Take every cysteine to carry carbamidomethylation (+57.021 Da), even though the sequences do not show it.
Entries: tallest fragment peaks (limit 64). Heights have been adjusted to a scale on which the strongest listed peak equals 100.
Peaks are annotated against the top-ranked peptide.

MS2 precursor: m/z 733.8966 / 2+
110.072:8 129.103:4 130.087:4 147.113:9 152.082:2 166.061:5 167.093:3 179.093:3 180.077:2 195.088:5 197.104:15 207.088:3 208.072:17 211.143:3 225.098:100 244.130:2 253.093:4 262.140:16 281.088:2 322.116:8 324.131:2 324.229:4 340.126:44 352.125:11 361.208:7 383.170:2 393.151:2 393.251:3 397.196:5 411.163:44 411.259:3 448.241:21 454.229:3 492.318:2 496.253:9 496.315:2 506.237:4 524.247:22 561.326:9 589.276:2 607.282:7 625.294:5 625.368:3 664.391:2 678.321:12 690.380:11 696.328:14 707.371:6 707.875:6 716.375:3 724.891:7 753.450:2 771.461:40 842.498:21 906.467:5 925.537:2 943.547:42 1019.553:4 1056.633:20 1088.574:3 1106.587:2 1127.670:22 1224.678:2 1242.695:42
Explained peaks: H immonium at 110.072, y1-H2O at 129.103, y1-NH3 at 130.087, y1 at 147.113, a2 at 197.104, b2-H2O at 207.088, internal PL at 211.143, b2 at 225.098, y2-H2O at 244.130, internal HD at 253.093, y2 at 262.140, b3-H2O at 322.116, internal HDA at 324.131, internal PLL at 324.229, b3 at 340.126, y3 at 361.208, a4 at 383.170, b4-H2O at 393.151, b8^2+ at 397.196, b4 at 411.163, internal PLLS at 411.259, y4 at 448.241, a5 at 496.253, b5-H2O at 506.237, b5 at 524.247, y5 at 561.326, b6-H2O at 607.282, b6 at 625.294, b7-H2O at 678.321, y13^2+ at 690.380, b7 at 696.328, precursor-H2O^2+ at 724.891, y7-H2O at 753.450, y7 at 771.461, y8 at 842.498, b9 at 906.467, y9-H2O at 925.537, y9 at 943.547, b10 at 1019.553, y10 at 1056.633, b11-H2O at 1088.574, b11 at 1106.587, y11 at 1127.670, y12-H2O at 1224.678, y12 at 1242.695
Match: SHDALTAPLLSVDK [confident, 99%]
Mass error: +0.7 ppm; Backbone bonds with an ion: 13 of 13; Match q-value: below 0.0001; Protein match: Large ribosomal subunit protein bL32 (rpmF, Q7N382); Position in protein: 18-31; Taxon: Photorhabdus laumondii; Measured neutral mass: 1465.779 Da; Residues whose order the peaks leave open: none

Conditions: Derived from Photorhabdus laumondii. Cell pellets lysed in deoxycholate buffer, reduced with TCEP, alkylated with chloroacetamide, trypsin digested, desalted on C18 spin columns; nanoLC C18 30 min gradient on Q Exactive Plus, label-free quantification. Proteins were cut into peptides with trypsin.